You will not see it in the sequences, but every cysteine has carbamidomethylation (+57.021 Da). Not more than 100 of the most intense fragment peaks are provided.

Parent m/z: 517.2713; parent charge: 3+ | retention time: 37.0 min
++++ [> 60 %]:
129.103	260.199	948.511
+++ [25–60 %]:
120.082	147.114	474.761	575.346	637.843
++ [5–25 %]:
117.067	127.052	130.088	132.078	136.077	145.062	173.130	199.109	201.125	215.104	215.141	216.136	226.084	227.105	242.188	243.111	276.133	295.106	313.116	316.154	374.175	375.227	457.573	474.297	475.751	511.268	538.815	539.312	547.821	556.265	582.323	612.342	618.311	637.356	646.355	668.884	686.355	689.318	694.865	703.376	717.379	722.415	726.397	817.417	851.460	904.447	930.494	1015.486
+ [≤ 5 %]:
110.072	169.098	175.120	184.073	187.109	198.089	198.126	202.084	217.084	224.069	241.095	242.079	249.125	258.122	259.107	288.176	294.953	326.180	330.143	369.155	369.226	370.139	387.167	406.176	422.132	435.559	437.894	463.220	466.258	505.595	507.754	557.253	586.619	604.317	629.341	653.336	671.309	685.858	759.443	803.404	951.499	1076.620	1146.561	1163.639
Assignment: GSNQSKPEFTVDLK
Est. probability: 99%
Alternative assignments: none close
Explained intensity: 71%
Cleavages seen: 11 of 13
Protein match: Rho GTPase-activating protein 12 (ARHGAP12, Q8IWW6)
Position in protein: 512-525
Taxon: Homo sapiens
Measured neutral mass: 1548.792 Da
Labelled peaks: 117.067 -> a2+ | 120.082 -> Imm-F | 127.052 -> b2-H2O+ | 129.103 -> y1-H2O+ | 130.088 -> y1-NH3+ | 145.062 -> b2+ | 147.114 -> y1+ | 173.130 -> int. TV-CO | 184.073 -> int. SN-H2O | 187.109 -> int. VD-CO | 198.126 -> int. SK-H2O | 199.109 -> int. PE-CO | 201.125 -> int. TV | 202.084 -> int. SN | 215.104 -> int. VD | 216.136 -> int. SK | 227.105 -> int. PE | 241.095 -> b3-H2O+ | 242.079 -> b3-NH3+ | 242.188 -> y2-H2O+ | 243.111 -> int. NQ | 249.125 -> int. FT | 259.107 -> b3+ | 260.199 -> y2+ | 288.176 -> y5++ | 316.154 -> int. TVD | 330.143 -> int. SNQ | 369.155 -> b4-H2O+ | 370.139 -> b4-NH3+ | 374.175 -> int. PEF | 375.227 -> y3+ | 387.167 -> b4+ | 463.220 -> int. FTVD | 474.297 -> y4+ | 474.761 -> y8++ | 511.268 -> p-H2O+++ | 575.346 -> y5+ | 582.323 -> y10++ | 637.843 -> y11-NH3++ | 646.355 -> y11++ | 689.318 -> int. PEFTVD | 694.865 -> y12-NH3++ | 703.376 -> y12++ | 722.415 -> y6+ | 851.460 -> y7+ | 930.494 -> y8-H2O+ | 948.511 -> y8+ | 1163.639 -> y10+

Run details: Sample species: Homo sapiens. Fragmentation technique: HCD.